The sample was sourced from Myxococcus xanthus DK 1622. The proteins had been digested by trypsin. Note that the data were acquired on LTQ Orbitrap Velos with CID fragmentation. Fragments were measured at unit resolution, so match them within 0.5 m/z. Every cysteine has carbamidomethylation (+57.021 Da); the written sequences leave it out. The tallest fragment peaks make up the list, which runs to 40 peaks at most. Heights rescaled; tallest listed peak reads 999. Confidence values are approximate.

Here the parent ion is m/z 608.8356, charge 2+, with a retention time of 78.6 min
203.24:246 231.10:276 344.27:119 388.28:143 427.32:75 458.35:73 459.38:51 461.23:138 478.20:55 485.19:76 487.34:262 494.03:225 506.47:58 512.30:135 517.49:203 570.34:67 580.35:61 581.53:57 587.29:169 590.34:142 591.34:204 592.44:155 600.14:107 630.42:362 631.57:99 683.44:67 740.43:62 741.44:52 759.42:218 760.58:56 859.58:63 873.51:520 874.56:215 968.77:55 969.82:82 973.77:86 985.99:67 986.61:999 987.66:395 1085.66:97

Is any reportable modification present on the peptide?
Nope.

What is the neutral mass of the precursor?
Neutral mass = 2 × (m/z − 1.00728) = 1215.657 Da.

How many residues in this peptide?
Its length is 11 residues.

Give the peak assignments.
{"388.28": "y(4)+", "517.49": "y(5)+", "630.42": "y(6)+", "759.42": "y(7)+", "873.51": "y(8)+", "986.61": "y(9)+", "494.03": "y(9)++", "1085.66": "y(10)+", "231.10": "b(2)+", "344.27": "b(3)+", "458.35": "b(4)+", "587.29": "b(5)+", "570.34": "b(5)-NH3+", "683.44": "b(6)-NH3+", "203.24": "a(2)+", "600.14": "precursor-H2O++", "631.57": "y(6)+ isotope", "760.58": "y(7)+ isotope", "874.56": "y(8)+ isotope", "987.66": "y(9)+ isotope"}

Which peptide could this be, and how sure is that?
MVLNELEAGLK (very strong, 99%)

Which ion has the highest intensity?
m/z 986.61 represents y(9)+, namely the last 9 residues (LNELEAGLK), charge 1+.

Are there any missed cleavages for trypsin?
None were missed.

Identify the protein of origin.
PrkA protein (prkA, Q1D060), residues 484 to 494.